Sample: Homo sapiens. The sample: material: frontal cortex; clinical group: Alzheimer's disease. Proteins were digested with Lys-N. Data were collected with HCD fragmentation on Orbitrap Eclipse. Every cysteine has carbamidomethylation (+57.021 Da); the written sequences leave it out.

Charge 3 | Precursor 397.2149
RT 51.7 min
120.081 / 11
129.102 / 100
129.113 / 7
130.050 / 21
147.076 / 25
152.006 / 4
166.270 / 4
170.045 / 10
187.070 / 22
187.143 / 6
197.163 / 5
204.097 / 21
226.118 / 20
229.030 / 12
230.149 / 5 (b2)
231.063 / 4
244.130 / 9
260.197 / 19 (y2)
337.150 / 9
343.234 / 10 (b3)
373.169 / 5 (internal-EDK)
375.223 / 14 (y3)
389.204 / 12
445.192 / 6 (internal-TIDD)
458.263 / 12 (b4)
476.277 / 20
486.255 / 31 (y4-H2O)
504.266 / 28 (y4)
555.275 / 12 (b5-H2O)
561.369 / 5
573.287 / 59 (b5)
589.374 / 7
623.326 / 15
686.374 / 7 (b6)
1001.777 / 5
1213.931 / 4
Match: KTIDDLEDKL 99%
Theoretical neutral mass: 1188.6238 Da
Precursor error: -0.8 ppm
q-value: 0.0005
Source protein: Isoform 2 of Tropomyosin alpha-3 chain (TPM3, P06753-2)
Measured neutral mass: 1188.623 Da
Residues the ladder does not order: K1-T2, K9-L10